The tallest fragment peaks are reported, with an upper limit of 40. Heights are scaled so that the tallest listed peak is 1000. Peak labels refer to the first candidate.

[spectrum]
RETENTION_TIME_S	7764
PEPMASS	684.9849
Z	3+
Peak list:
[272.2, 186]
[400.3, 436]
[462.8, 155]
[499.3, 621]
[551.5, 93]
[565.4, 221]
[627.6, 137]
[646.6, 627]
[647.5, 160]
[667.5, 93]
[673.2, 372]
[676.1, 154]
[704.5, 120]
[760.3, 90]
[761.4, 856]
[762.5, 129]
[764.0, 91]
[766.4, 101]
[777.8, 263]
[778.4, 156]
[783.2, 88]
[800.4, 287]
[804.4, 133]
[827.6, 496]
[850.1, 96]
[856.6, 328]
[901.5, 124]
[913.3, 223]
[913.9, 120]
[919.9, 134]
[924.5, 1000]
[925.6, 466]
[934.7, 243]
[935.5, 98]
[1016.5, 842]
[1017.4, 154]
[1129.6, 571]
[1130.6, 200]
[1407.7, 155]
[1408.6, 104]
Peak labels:
272.2  y2 +SR[Label:13C(6)15N(4)]
400.3  y3 +Q
499.3  y4 +V
646.6  y5 +F
761.4  y6 +D
924.5  y7 +Y
462.8  y7^2+
627.6  y10^2+ +TDI
934.7  y15^2+
800.4  b7
901.5  b8 +T
1016.5  b9 +D
1129.6  b10 +I
565.4  b10^2+
1407.7  b12 +YD
704.5  b12^2+
777.8  b13^2+ +F
827.6  b14^2+ +V
647.5  y5 M+1
762.5  y6 M+1
925.6  y7 M+1
1017.4  b9 M+1
1130.6  b10 M+1
1408.6  b12 M+1
Hits:
- NANEEELTDIYDFVQSR[Label:13C(6)15N(4)] - 99%
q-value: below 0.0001

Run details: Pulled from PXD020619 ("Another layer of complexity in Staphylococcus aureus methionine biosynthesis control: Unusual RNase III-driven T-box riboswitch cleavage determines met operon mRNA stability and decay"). Derived from Staphylococcus aureus subsp. aureus str. Newman. Digestion protease: trypsin. Peptides were fragmented with CID. Fragments were measured at unit resolution, so match them within 0.5 m/z.